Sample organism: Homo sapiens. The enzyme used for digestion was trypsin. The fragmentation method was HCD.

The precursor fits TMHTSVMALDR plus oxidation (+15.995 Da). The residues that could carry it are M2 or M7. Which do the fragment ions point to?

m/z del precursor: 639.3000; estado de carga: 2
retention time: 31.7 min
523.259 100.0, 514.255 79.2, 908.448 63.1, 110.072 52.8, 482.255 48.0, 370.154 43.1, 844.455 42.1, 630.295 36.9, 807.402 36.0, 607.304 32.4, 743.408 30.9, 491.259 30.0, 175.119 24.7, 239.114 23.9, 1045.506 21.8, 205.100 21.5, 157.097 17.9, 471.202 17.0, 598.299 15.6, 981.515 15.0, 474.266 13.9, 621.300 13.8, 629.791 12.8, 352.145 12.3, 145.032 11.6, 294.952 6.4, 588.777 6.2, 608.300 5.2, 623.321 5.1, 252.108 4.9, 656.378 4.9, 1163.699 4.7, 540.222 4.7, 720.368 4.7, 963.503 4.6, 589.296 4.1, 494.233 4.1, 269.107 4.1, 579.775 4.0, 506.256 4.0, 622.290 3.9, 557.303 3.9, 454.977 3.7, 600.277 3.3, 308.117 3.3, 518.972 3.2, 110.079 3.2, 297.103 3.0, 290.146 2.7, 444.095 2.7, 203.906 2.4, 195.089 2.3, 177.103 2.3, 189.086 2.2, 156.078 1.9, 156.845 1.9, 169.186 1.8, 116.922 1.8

The site is M7, and the peptide is written TMHTSVM[+15.9949]ALDR. It is M7, and not M2, that fits b(3) at 370.154, y(9)(2+) at 523.259 and y(8) at 908.448.

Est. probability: 99%
Matched peaks: [(110.072, "immonium H"), (175.119, "y(1)"), (189.086, "int. TS"), (205.100, "a(2)"), (239.114, "int. HT"), (269.107, "int. MH"), (290.146, "y(2)"), (352.145, "b(3)-18"), (370.154, "b(3)"), (471.202, "b(4)"), (474.266, "y(4)"), (491.259, "y(9)-64(2+)"), (514.255, "y(9)-18(2+)"), (523.259, "y(9)(2+)"), (540.222, "b(5)-18"), (557.303, "y(5)-64"), (579.775, "y(10)-18(2+)"), (588.777, "y(10)(2+)"), (607.304, "precursor-64(2+)"), (621.300, "y(5)"), (630.295, "precursor-18(2+)"), (720.368, "y(6)"), (743.408, "y(7)-64"), (807.402, "y(7)"), (844.455, "y(8)-64"), (908.448, "y(8)"), (981.515, "y(9)-64"), (1045.506, "y(9)")]